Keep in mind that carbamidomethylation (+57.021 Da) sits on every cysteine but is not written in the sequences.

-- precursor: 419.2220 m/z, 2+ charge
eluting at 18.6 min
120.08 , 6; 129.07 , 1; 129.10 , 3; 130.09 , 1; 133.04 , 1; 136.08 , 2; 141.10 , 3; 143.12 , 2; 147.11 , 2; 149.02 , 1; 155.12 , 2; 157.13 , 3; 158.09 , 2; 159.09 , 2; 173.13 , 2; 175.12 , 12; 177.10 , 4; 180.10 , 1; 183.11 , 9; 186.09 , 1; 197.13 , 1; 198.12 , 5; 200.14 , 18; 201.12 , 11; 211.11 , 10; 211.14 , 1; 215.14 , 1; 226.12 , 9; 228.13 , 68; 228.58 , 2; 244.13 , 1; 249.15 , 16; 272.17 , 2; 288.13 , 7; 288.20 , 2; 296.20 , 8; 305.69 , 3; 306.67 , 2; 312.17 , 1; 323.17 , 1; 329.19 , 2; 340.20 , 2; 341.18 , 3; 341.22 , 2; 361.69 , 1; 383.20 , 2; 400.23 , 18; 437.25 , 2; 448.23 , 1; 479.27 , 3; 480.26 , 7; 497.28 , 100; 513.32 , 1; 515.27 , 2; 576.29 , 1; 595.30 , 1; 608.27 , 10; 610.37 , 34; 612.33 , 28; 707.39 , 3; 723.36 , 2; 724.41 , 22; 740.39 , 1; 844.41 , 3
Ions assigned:
ion	m/z
y1+	175.12
y2+	272.17
y3+	329.19
y4+	515.27
y5+	612.33
y5++	306.67
y6+	740.39
b2+	226.12
b3+	323.17
y1-NH3+	158.09
y3-NH3+	312.17
y5-NH3+	595.30
y6-NH3+	723.36
a2+	198.12
imm. W	159.09
Putative IDs:
#1 PQPWGPR	99%
Mods: none
Elemental formula: C39H56N12O9
Error: +0.1 ppm
Explained intensity: 15%
Backbone bonds with an ion: 6 of 6
Species: Homo sapiens
Observed mass: 836.429 Da
Residues whose order the peaks leave open: none

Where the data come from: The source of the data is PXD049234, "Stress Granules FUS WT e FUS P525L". The sample comes from Homo sapiens. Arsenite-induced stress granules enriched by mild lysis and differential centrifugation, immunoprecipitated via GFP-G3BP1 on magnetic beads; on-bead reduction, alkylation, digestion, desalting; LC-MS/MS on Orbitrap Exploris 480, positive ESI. Enzymatic digestion was performed using trypsin. Instrument: Orbitrap Exploris 480; fragmentation: HCD.